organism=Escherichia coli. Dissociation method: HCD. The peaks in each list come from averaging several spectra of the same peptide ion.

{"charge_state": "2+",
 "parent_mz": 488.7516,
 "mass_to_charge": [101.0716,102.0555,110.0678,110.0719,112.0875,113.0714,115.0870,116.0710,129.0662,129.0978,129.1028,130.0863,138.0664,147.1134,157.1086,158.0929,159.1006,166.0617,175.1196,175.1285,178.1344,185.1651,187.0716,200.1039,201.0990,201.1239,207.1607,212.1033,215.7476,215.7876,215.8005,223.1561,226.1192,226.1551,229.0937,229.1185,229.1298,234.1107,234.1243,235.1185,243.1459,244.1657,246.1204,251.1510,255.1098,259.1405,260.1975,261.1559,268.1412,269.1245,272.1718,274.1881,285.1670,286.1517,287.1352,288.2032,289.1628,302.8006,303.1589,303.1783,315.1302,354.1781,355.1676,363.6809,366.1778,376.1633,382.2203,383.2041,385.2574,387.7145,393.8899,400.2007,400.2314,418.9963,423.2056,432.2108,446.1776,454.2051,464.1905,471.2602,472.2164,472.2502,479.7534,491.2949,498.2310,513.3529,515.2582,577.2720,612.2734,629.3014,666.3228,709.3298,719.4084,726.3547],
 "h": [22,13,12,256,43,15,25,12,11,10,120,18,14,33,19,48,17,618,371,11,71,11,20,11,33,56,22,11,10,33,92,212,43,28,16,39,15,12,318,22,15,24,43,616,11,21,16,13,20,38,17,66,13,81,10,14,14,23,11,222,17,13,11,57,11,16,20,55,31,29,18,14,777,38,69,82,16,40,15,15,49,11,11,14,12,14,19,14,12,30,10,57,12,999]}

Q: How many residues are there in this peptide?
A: Peptide length = 8 residues.

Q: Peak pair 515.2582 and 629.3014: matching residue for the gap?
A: With a residue mass of 114.0429, asparagine (N) matches the gap of 114.0432.

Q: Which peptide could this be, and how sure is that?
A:
1. IHPNDPQR, secure

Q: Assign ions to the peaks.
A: 101.0716 is imm Q, 110.0719 is imm H, 112.0875 is imm R-NH3, 157.1086 is y_1-H2O, 158.0929 is y_1-NH3, 175.1196 is y_1, 212.1033 is internal PN, 223.1561 is a_2, 226.1192 is internal PQ, 235.1185 is internal HP, 251.1510 is b_2, 285.1670 is y_2-H2O, 286.1517 is y_2-NH3, 303.1783 is y_2, 355.1676 is y_6-NH3++, 363.6809 is y_6++, 382.2203 is y_3-H2O, 383.2041 is y_3-NH3, 400.2314 is y_3, 423.2056 is y_7-H2O++, 432.2108 is y_7++, 464.1905 is internal HPND, 498.2310 is y_4-NH3, 515.2582 is y_4, 577.2720 is b_5, 612.2734 is y_5-NH3, 629.3014 is y_5, 709.3298 is y_6-NH3, 726.3547 is y_6

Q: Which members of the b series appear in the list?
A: b2 and b5.

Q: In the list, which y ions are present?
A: y1, y2, y3, y4, y5, y6 and y7.

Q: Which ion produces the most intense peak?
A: Assignment for m/z 726.3547: y_6, i.e. the last 6 residues (PNDPQR), charge 1+.